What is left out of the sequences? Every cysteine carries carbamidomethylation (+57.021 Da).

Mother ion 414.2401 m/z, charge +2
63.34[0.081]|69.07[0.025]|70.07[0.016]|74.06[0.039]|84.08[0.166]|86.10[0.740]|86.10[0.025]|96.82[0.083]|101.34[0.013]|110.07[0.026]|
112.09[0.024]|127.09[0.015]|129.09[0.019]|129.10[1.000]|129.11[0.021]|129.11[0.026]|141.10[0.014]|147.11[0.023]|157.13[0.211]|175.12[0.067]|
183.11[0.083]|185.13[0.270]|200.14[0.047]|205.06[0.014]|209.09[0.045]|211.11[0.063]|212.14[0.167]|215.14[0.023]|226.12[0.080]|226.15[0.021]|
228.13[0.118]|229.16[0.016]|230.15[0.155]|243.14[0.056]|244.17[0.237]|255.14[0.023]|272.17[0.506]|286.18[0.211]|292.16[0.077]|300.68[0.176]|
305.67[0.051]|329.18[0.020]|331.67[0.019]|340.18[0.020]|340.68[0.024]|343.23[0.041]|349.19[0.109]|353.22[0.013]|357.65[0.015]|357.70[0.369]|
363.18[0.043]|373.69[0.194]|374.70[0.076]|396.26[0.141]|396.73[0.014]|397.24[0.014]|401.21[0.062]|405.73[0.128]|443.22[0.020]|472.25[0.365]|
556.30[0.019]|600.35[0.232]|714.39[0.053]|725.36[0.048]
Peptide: INKAEPR
Estimated probability: 99%
Mods: none; Elemental formula: C35H62N12O11; Neutral mass: 826.466 Da; Residues whose order the peaks leave open: none
Fragment ions: 70.07 = imm. P, 84.08 = imm. K-NH3, 86.10 = imm. L/I, 112.09 = imm. R-NH3, 129.11 = imm. R, 175.12 = y1, 200.14 = a2, 211.11 = b2-NH3, 228.13 = b2, 243.14 = internal-NK, 255.14 = y2-NH3, 272.17 = y2, 292.16 = y5-NH3++, 300.68 = y5++, 329.18 = internal-KAE, 349.19 = y6-NH3++, 357.70 = y6++, 401.21 = y3, 405.73 = precursor-NH3++, 443.22 = internal-NKAE, 472.25 = y4, 556.30 = b5, 600.35 = y5, 714.39 = y6

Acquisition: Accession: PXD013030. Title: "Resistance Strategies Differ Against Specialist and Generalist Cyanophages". Recorded for this sample: organism: Synechococcus; treatment: uninfected. Peptides were produced with trypsin as the protease. Spectra were recorded on Q Exactive using HCD fragmentation.